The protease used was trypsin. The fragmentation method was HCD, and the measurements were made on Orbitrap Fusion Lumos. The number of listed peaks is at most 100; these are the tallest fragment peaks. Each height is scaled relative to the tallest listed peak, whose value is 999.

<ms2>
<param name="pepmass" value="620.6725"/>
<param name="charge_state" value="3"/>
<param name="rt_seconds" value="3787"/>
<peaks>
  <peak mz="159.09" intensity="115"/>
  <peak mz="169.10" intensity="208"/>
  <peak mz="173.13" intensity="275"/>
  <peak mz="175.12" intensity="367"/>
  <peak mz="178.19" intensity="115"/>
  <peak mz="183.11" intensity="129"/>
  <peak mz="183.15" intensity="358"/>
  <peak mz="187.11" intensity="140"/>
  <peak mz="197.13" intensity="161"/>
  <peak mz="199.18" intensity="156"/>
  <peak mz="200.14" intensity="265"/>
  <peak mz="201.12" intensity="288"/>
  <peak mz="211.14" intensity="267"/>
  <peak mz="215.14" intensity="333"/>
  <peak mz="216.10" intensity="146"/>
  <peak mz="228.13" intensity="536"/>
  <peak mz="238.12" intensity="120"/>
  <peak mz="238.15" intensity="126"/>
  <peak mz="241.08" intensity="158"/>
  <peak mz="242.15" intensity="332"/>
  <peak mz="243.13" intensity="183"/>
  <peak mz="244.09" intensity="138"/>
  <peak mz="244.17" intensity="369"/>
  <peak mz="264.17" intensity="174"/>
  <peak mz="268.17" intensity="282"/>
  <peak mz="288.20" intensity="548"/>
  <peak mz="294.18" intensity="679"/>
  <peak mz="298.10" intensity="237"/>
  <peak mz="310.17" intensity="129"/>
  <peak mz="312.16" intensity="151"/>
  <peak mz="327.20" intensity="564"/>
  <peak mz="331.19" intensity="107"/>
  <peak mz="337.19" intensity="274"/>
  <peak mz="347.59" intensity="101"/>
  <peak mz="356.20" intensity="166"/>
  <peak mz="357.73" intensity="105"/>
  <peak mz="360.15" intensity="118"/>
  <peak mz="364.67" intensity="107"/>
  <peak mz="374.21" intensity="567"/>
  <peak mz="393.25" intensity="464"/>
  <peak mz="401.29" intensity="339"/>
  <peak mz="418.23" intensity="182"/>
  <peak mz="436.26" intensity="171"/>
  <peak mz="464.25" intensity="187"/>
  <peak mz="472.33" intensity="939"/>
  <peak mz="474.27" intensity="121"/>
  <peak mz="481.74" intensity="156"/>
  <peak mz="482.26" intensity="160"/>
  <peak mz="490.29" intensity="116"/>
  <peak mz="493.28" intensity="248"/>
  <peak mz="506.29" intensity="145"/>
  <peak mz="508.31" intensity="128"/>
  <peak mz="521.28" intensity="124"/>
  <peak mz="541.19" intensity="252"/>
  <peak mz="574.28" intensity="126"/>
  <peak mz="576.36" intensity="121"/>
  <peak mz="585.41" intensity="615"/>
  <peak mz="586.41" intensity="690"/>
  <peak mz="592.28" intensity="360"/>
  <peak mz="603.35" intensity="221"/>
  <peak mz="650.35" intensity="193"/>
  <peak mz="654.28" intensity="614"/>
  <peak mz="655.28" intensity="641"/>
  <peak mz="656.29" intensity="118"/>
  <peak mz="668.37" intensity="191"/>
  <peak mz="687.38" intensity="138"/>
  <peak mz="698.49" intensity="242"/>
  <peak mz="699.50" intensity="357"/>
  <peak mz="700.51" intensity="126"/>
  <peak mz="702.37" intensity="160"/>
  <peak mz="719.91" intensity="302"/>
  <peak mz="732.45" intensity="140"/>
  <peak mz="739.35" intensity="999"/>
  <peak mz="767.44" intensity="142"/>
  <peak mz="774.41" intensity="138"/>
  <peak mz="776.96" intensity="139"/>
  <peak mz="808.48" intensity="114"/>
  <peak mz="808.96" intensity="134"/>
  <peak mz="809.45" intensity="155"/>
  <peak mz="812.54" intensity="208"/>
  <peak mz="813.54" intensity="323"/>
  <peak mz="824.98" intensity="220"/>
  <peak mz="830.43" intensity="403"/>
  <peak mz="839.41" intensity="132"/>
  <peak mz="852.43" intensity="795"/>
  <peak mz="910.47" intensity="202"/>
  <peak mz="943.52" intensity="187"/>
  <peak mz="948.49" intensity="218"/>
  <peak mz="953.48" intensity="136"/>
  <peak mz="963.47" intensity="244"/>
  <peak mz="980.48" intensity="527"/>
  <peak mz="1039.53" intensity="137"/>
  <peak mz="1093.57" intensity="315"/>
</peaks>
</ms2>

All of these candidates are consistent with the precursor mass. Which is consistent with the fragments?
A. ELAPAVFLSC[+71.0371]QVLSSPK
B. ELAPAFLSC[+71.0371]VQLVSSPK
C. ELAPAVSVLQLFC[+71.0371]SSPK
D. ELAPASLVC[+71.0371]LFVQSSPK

The answer is C. Matched b and y fragment ions: 5 for A, 5 for B, 12 for C and 5 for D.

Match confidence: 0.90
Matched peaks: y2 = 244.17, y3 = 331.19, y4 = 418.23, y5 = 592.28, y6 = 739.35, y7 = 852.43, y8 = 980.48, y9 = 1093.57, b2 = 243.13, b5 = 482.26, b7 = 668.37, b8 = 767.44, y8-NH3 = 963.47, y8-H2O++ = 481.74, b5-H2O = 464.25, b7-H2O = 650.35, a2 = 215.14, internal-PAV = 268.17